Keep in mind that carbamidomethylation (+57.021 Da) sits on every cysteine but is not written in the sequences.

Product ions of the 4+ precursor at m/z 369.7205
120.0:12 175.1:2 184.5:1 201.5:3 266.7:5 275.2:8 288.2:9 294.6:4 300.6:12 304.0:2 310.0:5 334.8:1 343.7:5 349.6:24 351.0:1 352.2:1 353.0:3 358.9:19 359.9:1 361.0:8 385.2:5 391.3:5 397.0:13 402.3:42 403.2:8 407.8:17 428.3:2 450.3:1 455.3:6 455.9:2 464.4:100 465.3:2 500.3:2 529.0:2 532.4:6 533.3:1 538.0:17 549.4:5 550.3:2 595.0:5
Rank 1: VKSLKEELFNLR (0.99)
Modified residues: none | Theoretical neutral mass: 1474.8508 Da | Error: +1.4 ppm | Matched intensity: 70% | Bonds covered: 5 of 11 | From protein: Large ribosomal subunit protein uL29 (rpmC, P12873) | Taxon: Bacillus subtilis | Measured neutral mass: 1474.853 Da | Stretches of unproven order: V1-E7
Explained peaks:
| m/z | ion |
|---|---|
| 175.1 | y1 |
| 288.2 | y2 |
| 402.3 | y3 |
| 549.4 | y4 |
| 275.2 | y4++ |
| 407.8 | b7++ |
| 464.4 | b8++ |
| 538.0 | b9++ |
| 358.9 | b9+++ |
| 595.0 | b10++ |
| 385.2 | y3-NH3 |
| 532.4 | y4-NH3 |
| 120.0 | immonium F |
| 403.2 | y3 13C |
| 533.3 | y4-NH3 13C |
| 550.3 | y4 13C |

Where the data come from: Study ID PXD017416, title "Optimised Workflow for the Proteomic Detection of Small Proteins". Species of origin: Bacillus subtilis subsp. subtilis str. 168. Conditions of this sample: strain: 168 trp+; material: cells (intracellular proteins); extract: Arg-C digest; method: LTQ Orbitrap Elite, CID. Fragment ions were generated by CID. MS2 resolution: low (0.5 m/z tolerance).